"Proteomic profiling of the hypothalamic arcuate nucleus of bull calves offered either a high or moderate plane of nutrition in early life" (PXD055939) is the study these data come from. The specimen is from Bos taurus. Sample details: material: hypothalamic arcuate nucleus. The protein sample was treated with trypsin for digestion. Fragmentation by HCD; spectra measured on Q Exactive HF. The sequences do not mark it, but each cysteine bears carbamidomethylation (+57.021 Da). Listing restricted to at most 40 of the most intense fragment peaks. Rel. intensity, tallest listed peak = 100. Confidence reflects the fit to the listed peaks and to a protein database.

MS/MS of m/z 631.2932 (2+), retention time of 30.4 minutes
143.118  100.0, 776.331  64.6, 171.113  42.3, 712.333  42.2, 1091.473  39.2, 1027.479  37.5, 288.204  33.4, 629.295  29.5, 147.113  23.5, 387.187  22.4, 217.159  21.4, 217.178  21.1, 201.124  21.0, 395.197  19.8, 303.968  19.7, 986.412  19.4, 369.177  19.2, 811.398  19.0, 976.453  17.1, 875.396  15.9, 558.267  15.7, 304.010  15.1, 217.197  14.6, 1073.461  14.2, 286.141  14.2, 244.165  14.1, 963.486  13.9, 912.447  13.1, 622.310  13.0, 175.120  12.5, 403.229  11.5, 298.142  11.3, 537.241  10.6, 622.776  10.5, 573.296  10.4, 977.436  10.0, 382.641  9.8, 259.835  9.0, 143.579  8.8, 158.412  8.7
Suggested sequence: AVDTVM[+15.9949]AYM[+15.9949]TK (prob. 0.99)
Mods: oxidation on M6 and oxidation on M9
Chemical formula: C53H88N12O19S2
Theoretical neutral mass: 1260.5730 Da
Mass error: -0.9 ppm
Matched intensity: 68%
Precursor neutral mass: 1260.572 Da
Identified fragments: a(2) 143.118 | y(1) 147.113 | b(2) 171.113 | int. TV 201.124 | b(3) 286.141 | b(4)-H2O 369.177 | b(4) 387.187 | y(3) 395.197 | y(9)-H2O^2 537.241 | y(4) 558.267 | precursor-NH3^2 622.776 | y(5) 629.295 | y(6)-CH4SO 712.333 | y(6) 776.331 | y(7)-CH4SO 811.398 | y(7) 875.396 | y(8)-CH4SO 912.447 | y(8) 976.453 | y(9)-CH4SO 1027.479 | y(9)-H2O 1073.461 | y(9) 1091.473